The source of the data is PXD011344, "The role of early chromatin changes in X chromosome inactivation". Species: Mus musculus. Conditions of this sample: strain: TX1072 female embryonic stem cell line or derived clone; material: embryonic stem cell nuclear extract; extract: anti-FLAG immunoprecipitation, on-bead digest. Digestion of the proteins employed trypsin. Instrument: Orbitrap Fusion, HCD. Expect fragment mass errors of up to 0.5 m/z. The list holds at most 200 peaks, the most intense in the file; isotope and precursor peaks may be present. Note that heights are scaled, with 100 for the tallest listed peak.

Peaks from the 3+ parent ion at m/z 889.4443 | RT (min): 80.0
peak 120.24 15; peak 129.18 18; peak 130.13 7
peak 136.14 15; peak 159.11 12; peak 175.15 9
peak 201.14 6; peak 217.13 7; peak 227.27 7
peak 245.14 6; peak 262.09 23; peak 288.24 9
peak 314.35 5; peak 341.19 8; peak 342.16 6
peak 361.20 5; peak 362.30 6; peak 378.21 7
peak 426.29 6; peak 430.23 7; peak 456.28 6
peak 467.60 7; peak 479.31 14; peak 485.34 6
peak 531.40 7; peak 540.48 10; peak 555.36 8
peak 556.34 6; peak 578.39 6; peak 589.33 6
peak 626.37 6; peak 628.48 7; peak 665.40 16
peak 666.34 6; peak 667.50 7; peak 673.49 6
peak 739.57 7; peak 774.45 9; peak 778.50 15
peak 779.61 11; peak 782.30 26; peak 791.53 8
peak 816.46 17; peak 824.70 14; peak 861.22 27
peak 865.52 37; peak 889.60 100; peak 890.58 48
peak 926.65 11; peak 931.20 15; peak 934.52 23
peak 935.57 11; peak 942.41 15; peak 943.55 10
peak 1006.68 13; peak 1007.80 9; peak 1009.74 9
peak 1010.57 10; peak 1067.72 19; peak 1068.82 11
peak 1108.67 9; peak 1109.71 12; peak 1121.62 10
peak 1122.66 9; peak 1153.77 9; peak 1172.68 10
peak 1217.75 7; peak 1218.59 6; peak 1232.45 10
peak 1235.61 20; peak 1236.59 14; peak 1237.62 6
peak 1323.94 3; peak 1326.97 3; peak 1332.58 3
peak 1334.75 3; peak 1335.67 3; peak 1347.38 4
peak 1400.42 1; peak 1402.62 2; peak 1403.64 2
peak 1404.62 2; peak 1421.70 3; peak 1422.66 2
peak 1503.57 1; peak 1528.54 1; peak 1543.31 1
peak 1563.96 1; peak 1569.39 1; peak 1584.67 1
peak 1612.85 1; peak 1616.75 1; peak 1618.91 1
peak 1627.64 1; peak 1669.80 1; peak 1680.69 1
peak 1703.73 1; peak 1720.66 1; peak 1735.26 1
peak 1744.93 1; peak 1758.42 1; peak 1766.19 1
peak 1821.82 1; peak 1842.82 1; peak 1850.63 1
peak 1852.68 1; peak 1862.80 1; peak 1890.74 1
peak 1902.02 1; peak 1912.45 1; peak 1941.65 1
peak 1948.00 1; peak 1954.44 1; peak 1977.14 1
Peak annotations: 120.24 is immonium F, 129.18 is y1-H2O, 245.14 is b2-NH3, 262.09 is b2, 378.21 is y4, 479.31 is y5, 578.39 is y6, 589.33 is b5, 665.40 is y7, 666.34 is y7 isotope, 778.50 is y8, 816.46 is b7, 1006.68 is y10, 1007.80 is y10 isotope, 1010.57 is b9-NH3, 1121.62 is y11, 1122.66 is y11 isotope, 1153.77 is y22++, 1232.45 is b23++, 1235.61 is y12, 1236.59 is y12 isotope, 1332.58 is b12, 1334.75 is y13, 1335.67 is y13 isotope, 1403.64 is y14-H2O, 1404.62 is y14-H2O isotope, 1421.70 is y14, 1422.66 is y14 isotope
Potential peptides:
- FNVDLKVPNAM[Oxidation]SVNDEVLSVTACGK (prob. 0.99)
PTMs: oxidation on M11
Formula: C114H188N30O39S2
Theoretical neutral mass: 2665.3091 Da
Mass error: +0.7 ppm
Explained intensity: 29%
Cleavages seen: 15 of 24
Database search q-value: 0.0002
Protein match: Murinoglobulin-1 (Mug1, P28665)
Residues: 229-253
Precursor neutral mass: 2665.311 Da
Residues whose order the peaks leave open: F1-N2, D4-L5, K6-V7, P8-M11, E16-V17, A22-C23, G24-K25